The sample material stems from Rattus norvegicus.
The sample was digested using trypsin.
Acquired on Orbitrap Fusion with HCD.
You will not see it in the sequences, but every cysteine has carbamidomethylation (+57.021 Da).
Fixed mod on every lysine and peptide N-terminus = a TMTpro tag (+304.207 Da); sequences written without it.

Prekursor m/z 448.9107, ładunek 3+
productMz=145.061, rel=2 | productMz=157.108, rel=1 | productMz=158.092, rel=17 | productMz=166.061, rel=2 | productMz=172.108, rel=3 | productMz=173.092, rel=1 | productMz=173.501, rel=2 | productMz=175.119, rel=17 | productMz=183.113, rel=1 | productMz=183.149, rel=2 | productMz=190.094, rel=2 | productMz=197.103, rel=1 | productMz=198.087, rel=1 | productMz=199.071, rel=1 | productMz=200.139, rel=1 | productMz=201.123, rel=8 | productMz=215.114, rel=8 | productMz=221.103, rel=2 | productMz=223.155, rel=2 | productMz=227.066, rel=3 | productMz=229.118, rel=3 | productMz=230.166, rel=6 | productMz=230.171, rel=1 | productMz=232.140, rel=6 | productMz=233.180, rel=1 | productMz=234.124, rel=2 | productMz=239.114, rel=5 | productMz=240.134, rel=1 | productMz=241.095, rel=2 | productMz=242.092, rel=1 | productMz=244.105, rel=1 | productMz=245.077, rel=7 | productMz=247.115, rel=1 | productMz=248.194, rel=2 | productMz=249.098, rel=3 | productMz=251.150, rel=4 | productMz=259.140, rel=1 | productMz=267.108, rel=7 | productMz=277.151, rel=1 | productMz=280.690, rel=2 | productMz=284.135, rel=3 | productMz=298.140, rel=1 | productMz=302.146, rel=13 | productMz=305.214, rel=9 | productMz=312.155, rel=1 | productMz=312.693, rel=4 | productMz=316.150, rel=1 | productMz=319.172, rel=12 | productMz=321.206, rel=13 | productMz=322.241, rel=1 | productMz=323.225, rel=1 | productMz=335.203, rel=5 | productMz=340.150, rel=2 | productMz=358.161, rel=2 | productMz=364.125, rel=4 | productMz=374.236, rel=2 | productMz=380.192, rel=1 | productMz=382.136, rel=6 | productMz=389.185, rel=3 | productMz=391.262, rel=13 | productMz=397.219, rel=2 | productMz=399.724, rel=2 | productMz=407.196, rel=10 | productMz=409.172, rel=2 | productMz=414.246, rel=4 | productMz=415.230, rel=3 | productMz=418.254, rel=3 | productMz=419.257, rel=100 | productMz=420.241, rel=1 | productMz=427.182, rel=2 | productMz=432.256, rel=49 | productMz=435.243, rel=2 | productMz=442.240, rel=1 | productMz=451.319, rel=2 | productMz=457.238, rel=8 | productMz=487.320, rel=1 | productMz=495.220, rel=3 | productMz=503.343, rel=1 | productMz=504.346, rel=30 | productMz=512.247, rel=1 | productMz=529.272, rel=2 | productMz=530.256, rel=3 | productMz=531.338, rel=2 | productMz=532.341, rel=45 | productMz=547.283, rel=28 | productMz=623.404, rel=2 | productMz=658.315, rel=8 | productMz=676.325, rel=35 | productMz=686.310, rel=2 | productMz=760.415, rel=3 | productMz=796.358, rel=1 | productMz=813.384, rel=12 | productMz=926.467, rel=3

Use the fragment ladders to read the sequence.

Given a precursor m/z of 448.9107 and a charge of 3+, the neutral mass equals 1343.710 Da.

y series from the C-terminal end, starting value H2O + H+ (19.018):
y1 175.119: +156.101 = R
y2 232.140: +57.021 = G
y3 319.172: +87.032 = S
y4 432.256: +113.084 = L/I
y5 547.283: +115.027 = D
y6 676.325: +129.042 = E
y7 813.384: +137.059 = H
y8 926.467: +113.083 = L/I
The whole peptide (MH+) lies 418.25 above the last y ion, matching N with the terminal +304.21

We read the b series from the N-terminus, starting from a proton (1.007):
b1 419.257: +418.250 = N with the terminal +304.21
b2 532.341: +113.084 = L/I

The matching peptide is NLHEDLSGR; 1343.712 Da is its calculated mass. Note that the steps do not separate L from I.

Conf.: 99%
Ions assigned: 419.26 is b1 | 432.26 is y4 | 532.34 is b2 | 676.33 is y6 | 504.35 is a2 | 547.28 is y5 | 158.09 is y1-NH3 | 175.12 is y1 | 302.15 is y3-NH3 | 391.26 is a1 | 319.17 is y3 | 813.38 is y7 | 407.20 is y7²⁺ | 305.21 is whole tag | 215.11 is y2-NH3 | 658.32 is y6-H2O | 457.24 is b5²⁺ | 201.12 is LS internal | 245.08 is ED internal | 267.11 is HE internal | 232.14 is y2 | 382.14 is HED internal | 335.20 is b3²⁺ | 239.11 is HE-CO internal | 251.15 is LH internal | 364.13 is HED-H2O internal | 414.25 is y4-H2O | 229.12 is DL internal | 249.10 is HE-H2O internal | 530.26 is y5-NH3 | 495.22 is LHED internal | 926.47 is y8 | 227.07 is ED-H2O internal | 415.23 is y4-NH3 | 358.16 is EDL internal | 223.16 is LH-CO internal | 399.72 is b4²⁺ | 340.15 is EDL-H2O internal | 145.06 is SG internal | 529.27 is y5-H2O | 316.15 is DLS internal | 183.11 is LS-H2O internal | 157.11 is y1-H2O | 796.36 is y7-NH3 | 298.14 is DLS-H2O internal | 380.19 is LHE internal